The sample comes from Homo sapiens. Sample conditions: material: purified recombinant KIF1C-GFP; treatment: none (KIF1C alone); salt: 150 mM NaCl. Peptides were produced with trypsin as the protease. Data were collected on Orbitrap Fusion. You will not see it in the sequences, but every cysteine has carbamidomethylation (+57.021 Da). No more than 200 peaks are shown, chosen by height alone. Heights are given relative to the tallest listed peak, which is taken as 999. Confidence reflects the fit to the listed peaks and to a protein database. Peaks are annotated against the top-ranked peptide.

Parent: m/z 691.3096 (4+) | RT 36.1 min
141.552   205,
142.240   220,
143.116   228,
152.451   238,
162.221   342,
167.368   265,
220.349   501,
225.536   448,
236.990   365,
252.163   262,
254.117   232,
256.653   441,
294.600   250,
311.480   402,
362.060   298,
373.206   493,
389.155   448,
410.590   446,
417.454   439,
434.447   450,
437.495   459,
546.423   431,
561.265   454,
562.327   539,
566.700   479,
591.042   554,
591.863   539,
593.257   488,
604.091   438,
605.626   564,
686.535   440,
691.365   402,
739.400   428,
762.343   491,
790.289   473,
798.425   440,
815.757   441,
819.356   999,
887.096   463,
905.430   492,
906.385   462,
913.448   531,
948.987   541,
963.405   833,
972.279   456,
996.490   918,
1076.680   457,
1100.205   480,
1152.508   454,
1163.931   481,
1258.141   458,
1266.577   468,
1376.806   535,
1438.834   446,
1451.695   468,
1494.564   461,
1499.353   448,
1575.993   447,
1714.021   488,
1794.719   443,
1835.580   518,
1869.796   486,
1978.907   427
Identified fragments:
561.265  y5
762.343  y8
819.356  y9
906.385  y10
963.405  y11
798.425  b7
913.448  b8
996.490  b9-H2O
143.116  a2
Hits:
#1 AVARDVWDTVGEEEGGGAGSGGGSEEGAR [90%]
Modified residues: none; Chemical formula: C111H172N36O47; Precursor mass error: -3.0 ppm; Backbone bonds with an ion: 7 of 28; Precursor neutral mass: 2761.209 Da; Order taken from the database: A1-W7, T9-A18, G22-S24, E25-R29